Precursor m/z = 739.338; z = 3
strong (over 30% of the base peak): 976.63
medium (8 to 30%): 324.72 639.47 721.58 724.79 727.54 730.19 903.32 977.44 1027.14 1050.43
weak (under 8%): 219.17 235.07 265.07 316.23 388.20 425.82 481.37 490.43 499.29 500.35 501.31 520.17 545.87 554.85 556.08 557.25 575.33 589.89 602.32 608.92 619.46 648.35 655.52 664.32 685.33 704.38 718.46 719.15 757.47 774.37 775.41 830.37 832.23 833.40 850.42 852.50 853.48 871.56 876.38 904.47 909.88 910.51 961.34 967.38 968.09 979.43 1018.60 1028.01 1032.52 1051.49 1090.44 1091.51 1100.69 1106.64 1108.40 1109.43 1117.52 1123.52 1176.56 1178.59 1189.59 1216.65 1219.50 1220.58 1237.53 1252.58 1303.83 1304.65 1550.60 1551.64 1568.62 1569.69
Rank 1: (+26)-HTPLVEFEEEESDKRESE
Confidence: high, 85%
Modified residues: an acetaldehyde adduct on the N-terminus; Monoisotopic mass: 2214.9917 Da; Intensity explained: 38%; Protein match: Methylcrotonoyl-CoA carboxylase subunit alpha, mitochondrial (MCCC1, Q96RQ3); Location: 708-725; Observed mass: 2214.992 Da
Identified fragments: 520.17 y4, 648.35 y5, 324.72 y5(2+), 757.47 y12(2+), 871.56 y14(2+), 976.63 y16(2+), 1027.14 y17(2+), 265.07 b2, 727.54 b12(2+), 1568.62 b13, 1569.69 b13+i

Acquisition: The origin of the sample is Homo sapiens. Sample details: strain: 293T; material: cell lysate; extract: streptavidin affinity purification. Digestion protease: trypsin. Spectra from LTQ Orbitrap Velos. Low-resolution MS/MS; allow 0.5 m/z on fragment masses.